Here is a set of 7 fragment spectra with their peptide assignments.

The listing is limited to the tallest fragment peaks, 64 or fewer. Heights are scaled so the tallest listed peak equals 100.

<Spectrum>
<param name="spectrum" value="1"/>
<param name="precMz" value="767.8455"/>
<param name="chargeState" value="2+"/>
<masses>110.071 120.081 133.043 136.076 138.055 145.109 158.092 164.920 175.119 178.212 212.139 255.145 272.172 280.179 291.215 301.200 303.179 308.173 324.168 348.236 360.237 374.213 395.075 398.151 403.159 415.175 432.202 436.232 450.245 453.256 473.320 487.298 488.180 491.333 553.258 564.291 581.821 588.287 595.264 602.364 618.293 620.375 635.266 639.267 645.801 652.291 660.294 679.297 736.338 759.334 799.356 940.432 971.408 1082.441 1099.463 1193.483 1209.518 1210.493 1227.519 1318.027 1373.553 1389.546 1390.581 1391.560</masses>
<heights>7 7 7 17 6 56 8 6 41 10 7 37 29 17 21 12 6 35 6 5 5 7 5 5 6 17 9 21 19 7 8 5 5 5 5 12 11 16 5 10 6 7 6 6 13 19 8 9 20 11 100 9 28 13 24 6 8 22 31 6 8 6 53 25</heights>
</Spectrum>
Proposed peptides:
- (+144.10)-YQQGDFGYC(+57.02)PR 99%
Calculated monoisotopic mass: 1533.6792 Da; Mass error: -1.8 ppm
Matched peaks:
120.081: immonium F
133.043: immonium C(cam)
136.076: immonium Y
145.109: cleaved tag
158.092: y1-NH3
175.119: y1
255.145: y2-NH3
272.172: y2
280.179: a1
308.173: b1
415.175: y3-NH3
432.202: y3
436.232: b2
564.291: b3
595.264: y4
635.266: y5-NH3
652.291: y5
736.338: b5
759.334: parent-NH3²⁺
799.356: y6
940.432: b7
971.408: y8
1082.441: y9-NH3
1099.463: y9
1209.518: y10-H2O
1210.493: y10-NH3
1227.519: y10

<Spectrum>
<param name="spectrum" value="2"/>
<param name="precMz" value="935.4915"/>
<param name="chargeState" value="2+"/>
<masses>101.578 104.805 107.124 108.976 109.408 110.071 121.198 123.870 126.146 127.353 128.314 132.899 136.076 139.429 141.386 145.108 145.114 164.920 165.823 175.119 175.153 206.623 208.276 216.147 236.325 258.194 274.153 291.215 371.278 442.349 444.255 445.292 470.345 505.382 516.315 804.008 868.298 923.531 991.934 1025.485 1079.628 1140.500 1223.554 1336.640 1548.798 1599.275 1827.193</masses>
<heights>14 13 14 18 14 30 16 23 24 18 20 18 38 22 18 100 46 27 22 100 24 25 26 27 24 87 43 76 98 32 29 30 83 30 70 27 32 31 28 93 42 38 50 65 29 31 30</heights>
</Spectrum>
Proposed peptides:
- (+144.10)-IIVIM(+15.99)DSYGSDLVER 99%
Calculated monoisotopic mass: 1868.9676 Da; Mass error: +0.5 ppm; Source protein: Long-chain-fatty-acid--CoA ligase 1 (Acsl1, P41216); Location: 224-238
Matched peaks:
136.076: immonium Y
145.108: cleaved tag
175.119: y1
258.194: b1
371.278: b2
442.349: a3
470.345: b3
516.315: y4
1025.485: y9
1223.554: y11-CH4SO
1336.640: y12-CH4SO
1548.798: b13-H2O

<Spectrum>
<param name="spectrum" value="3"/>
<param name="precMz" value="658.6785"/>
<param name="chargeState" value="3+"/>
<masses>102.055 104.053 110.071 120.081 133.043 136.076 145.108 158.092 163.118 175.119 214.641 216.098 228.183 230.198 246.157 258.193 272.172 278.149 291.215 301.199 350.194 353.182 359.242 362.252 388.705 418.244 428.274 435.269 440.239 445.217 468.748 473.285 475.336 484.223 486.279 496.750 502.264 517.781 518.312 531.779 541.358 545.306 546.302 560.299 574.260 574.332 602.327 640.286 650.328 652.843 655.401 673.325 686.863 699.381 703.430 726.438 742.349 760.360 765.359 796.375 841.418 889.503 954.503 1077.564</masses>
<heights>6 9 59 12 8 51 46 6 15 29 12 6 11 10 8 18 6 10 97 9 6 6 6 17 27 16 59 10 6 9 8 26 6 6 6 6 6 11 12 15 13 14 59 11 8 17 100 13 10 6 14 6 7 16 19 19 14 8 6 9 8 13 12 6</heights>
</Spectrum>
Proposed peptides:
- (+144.10)-ITNEPPTGMYANLHK(+144.10) 90%
Calculated monoisotopic mass: 1973.0284 Da; Mass error: -7.5 ppm; Source protein: Dynein axonemal heavy chain 17 (Dnah17, Q69Z23); Location: 3981-3995
Matched peaks:
102.055: immonium E
104.053: immonium M
110.071: immonium H
136.076: immonium Y
145.108: cleaved tag
214.641: y2²⁺
216.098: int TN
230.198: a1
258.193: b1
291.215: y1
353.182: int PPTG
359.242: b2
428.274: y2
473.285: b3
484.223: int PPTGM
502.264: y7-NH3²⁺
541.358: y3
574.332: a4
602.327: b4
655.401: y4
686.863: y11²⁺
699.381: b5
726.438: y5
889.503: y6
954.503: b8
1077.564: y8

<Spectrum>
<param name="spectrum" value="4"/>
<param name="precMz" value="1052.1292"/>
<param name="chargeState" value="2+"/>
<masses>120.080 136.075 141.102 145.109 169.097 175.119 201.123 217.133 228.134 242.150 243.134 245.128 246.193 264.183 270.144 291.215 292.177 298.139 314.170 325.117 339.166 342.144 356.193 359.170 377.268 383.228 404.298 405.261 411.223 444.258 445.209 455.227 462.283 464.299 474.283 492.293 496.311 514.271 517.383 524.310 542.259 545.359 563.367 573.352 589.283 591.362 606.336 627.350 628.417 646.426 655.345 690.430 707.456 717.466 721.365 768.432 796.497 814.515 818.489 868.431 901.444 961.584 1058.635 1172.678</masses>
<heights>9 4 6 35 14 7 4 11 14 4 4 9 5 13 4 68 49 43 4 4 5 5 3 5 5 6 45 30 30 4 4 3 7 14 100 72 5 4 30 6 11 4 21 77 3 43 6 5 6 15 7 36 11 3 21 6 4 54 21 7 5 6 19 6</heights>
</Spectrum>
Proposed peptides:
- (+144.10)-FLSVVQLNPFPAELIK(+144.10) 99%
Calculated monoisotopic mass: 2102.2383 Da; Mass error: +2.6 ppm; Source protein: Prominin-2 (Prom2, Q3UUY6); Location: 70-85
Matched peaks:
120.080: immonium F
141.102: int PA-CO
145.109: cleaved tag
169.097: int PA
201.123: int LS
217.133: int PF-CO
228.134: int VQ
242.150: int QL
243.134: int EL
245.128: int PF
264.183: a1
291.215: y1
292.177: b1
298.139: int PAE
314.170: int AEL
356.193: int QLN
359.170: int NPF
377.268: a2
404.298: y2
405.261: b2
411.223: int PAEL
445.209: int FPAE
464.299: a3
474.283: b3-H2O
492.293: b3
517.383: y3
524.310: int PAELI
542.259: int PFPAE
563.367: a4
573.352: b4-H2O
591.362: b4
628.417: y4-H2O
646.426: y4
655.345: int PFPAEL
690.430: b5
717.466: y5
796.497: y6-H2O
814.515: y6
818.489: b6
961.584: y7
1058.635: y8
1172.678: y9

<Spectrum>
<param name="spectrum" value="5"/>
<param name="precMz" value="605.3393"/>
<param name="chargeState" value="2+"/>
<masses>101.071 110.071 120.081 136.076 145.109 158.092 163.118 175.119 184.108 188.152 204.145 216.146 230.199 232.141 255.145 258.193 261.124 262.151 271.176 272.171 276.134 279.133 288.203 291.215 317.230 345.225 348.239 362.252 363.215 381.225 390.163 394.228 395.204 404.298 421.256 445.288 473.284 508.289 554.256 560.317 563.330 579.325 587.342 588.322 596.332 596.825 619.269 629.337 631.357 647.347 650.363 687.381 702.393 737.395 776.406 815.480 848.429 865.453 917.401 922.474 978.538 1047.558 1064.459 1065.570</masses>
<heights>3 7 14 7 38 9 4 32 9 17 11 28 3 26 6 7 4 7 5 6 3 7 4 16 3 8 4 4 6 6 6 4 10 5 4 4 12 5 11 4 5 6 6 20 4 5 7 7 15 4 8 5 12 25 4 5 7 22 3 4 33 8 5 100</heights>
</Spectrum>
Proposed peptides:
- (+144.10)-SLQSSFQLR 99%
Calculated monoisotopic mass: 1208.6635 Da; Mass error: +0.4 ppm; Source protein: Sarcolemmal membrane-associated protein (Slmap, Q3URD3); Location: 649-657
Matched peaks:
101.071: immonium Q
120.081: immonium F
145.109: cleaved tag
158.092: y1-NH3
175.119: y1
204.145: a1
232.141: b1
271.176: y2-NH3
288.203: y2
317.230: a2
345.225: b2
445.288: a3
473.284: b3
560.317: b4
563.330: y4
596.332: parent-H2O²⁺
596.825: parent-NH3²⁺
629.337: b5-H2O
647.347: b5
650.363: y5
737.395: y6
776.406: b6-H2O
848.429: y7-NH3
865.453: y7
922.474: b7
978.538: y8

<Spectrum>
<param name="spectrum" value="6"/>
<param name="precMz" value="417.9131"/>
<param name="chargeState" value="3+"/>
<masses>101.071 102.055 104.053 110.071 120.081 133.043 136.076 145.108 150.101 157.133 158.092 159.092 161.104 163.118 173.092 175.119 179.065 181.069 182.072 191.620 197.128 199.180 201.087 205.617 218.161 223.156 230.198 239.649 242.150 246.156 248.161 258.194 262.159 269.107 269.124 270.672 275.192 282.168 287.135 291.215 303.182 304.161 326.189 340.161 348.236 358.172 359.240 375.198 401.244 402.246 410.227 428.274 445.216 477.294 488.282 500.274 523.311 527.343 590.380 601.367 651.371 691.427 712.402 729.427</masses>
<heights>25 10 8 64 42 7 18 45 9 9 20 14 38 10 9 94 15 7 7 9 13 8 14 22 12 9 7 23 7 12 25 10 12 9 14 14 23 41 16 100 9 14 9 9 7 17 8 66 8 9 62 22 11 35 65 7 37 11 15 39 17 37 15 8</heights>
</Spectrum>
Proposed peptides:
- (+144.10)-HQLQLLAER 99%
Calculated monoisotopic mass: 1250.7217 Da; Mass error: -3.4 ppm; Source protein: Glutamine--tRNA ligase (Qars1, Q8BML9); Location: 133-141
Matched peaks:
101.071: immonium Q
102.055: immonium E
110.071: immonium H
145.108: cleaved tag
158.092: y1-NH3
173.092: int AE-CO
175.119: y1
201.087: int AE
205.617: b2²⁺
242.150: int QL
262.159: b3²⁺
282.168: b1
287.135: y2-NH3
304.161: y2
326.189: b4²⁺
358.172: y3-NH3
375.198: y3
410.227: b2
488.282: y4
523.311: b3
601.367: y5
651.371: b4
712.402: y6-NH3
729.427: y6

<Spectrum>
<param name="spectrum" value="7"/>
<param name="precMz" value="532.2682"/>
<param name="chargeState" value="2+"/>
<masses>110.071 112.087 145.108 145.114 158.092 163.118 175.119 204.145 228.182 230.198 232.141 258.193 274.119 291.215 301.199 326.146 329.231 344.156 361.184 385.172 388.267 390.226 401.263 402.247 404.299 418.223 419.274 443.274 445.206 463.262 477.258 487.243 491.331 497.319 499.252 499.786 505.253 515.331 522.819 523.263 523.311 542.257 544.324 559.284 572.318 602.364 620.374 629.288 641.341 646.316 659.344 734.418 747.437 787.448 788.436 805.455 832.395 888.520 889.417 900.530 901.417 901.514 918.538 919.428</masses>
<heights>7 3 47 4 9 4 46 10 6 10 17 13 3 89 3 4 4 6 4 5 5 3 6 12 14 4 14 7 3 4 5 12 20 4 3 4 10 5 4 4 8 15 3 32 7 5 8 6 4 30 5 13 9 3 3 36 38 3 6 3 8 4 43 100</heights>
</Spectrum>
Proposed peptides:
- (+144.10)-SWSPTGER 99%
Calculated monoisotopic mass: 1062.5216 Da; Mass error: +0.2 ppm; Source protein: Hematopoietic progenitor cell antigen CD34 (Cd34, Q64314); Location: 313-320
Matched peaks:
112.087: immonium R-NH3
145.108: cleaved tag
158.092: y1-NH3
175.119: y1
204.145: a1
232.141: b1
344.156: y3-NH3
361.184: y3
385.172: int PTGE
390.226: a2
418.223: b2
445.206: y4-NH3
477.258: a3
487.243: b3-H2O
505.253: b3
523.263: parent-H2O²⁺
542.257: y5-NH3
559.284: y5
629.288: y6-NH3
646.316: y6
832.395: y7
889.417: b7

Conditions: The material is from Mus musculus. Cmtm4 knockout mice made by CRISPR-Cas9 show male infertility. Sperm proteins from pooled knockout and wild-type mice were compared by iTRAQ-labelled quantitative proteomics. Sample details: material: sperm; itraq mix: Cmtm4 knockout and wild type. For digestion, trypsin was used. For these measurements the instrument was Q Exactive.